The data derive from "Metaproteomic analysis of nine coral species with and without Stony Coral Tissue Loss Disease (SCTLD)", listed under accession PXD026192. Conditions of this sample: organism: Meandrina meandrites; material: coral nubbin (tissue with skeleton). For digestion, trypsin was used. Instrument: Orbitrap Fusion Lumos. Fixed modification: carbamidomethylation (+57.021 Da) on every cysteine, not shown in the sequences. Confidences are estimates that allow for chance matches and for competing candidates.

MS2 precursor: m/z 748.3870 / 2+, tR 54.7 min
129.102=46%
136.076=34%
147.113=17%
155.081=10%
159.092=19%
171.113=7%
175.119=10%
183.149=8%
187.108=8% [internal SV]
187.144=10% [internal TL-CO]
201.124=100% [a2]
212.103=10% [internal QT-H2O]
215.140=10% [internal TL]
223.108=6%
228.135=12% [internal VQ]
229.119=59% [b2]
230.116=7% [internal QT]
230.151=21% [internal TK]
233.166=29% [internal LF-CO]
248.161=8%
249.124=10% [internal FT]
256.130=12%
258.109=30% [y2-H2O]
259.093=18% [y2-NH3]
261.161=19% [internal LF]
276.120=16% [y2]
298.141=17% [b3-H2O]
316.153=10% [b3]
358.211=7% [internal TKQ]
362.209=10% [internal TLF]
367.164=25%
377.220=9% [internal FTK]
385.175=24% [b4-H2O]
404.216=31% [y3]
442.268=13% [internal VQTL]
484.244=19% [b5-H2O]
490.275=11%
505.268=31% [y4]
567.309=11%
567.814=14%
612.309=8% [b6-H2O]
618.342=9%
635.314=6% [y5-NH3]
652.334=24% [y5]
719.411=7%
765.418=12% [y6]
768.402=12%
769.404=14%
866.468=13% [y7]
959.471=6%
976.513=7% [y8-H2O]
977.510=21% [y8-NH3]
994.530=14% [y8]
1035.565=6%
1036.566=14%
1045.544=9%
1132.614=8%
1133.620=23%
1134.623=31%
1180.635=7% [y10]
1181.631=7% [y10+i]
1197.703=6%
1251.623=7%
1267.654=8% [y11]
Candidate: DLSSVQTLFTKQE (prob. 0.99)
Modified residues: none; Elemental formula: C65H106N16O24; Theoretical neutral mass: 1494.7566 Da; Error: +1.9 ppm; Matched intensity: 63%; Neutral mass: 1494.759 Da; Specificity: one end was not made by the enzyme; Residues whose order the peaks leave open: D1-L2, S4-V5, Q12-E13